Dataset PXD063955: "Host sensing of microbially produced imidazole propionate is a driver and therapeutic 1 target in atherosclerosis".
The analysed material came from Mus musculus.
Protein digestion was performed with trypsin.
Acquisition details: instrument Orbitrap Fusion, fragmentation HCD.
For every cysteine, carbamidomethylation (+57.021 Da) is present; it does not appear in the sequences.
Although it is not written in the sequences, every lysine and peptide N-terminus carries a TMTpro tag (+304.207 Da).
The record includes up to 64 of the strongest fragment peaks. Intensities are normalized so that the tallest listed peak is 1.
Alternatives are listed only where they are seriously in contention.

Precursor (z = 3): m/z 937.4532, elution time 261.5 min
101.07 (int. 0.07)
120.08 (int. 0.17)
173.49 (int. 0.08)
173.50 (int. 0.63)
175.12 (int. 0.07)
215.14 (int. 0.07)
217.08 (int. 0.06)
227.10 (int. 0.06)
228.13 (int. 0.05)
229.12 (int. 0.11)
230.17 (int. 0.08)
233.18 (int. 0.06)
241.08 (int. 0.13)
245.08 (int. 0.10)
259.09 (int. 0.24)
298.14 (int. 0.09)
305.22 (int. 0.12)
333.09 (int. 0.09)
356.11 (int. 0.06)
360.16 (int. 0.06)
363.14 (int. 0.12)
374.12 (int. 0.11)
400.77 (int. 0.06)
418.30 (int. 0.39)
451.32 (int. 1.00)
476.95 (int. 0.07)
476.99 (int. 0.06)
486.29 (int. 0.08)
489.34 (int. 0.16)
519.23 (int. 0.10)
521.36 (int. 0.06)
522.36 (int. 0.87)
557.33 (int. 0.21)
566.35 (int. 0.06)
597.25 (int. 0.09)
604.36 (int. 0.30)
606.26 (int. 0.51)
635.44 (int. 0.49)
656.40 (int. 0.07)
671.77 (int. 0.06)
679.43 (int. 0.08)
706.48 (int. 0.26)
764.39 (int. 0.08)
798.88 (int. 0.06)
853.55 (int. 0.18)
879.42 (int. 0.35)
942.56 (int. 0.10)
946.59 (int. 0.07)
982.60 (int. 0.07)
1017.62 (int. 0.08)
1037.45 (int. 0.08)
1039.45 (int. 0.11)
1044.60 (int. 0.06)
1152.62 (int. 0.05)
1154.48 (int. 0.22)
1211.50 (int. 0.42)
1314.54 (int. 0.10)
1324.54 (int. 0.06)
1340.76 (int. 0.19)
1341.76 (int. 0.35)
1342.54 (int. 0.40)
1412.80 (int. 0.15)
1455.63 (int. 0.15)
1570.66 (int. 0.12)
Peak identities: 120.08 = immonium F | 217.08 = internal DE-CO | 229.12 = internal LD | 241.08 = internal EE-H2O | 245.08 = internal DE | 259.09 = internal EE | 305.22 = cleaved tag | 333.09 = internal CDG | 356.11 = internal DEE-H2O | 360.16 = internal MLD | 374.12 = internal DEE | 418.30 = b1 | 451.32 = y1 | 489.34 = b2 | 522.36 = y2 | 604.36 = b3 | 635.44 = y3 | 706.48 = y4 | 764.39 = b4 | 853.55 = y5 | 879.42 = b5 | 982.60 = y6 | 1039.45 = b6 | 1154.48 = b7 | 1211.50 = b8 | 1314.54 = a9 | 1324.54 = b9-H2O | 1342.54 = b9 | 1455.63 = b10 | 1570.66 = b11
Possible peptides: {"LADCDCDGMLDEEEFALAK": 0.90}
Modifications: only the fixed ones
Theoretical neutral mass: 2809.3106 Da
Share of listed intensity explained: 63%
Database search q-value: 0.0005
Neutral mass: 2809.338 Da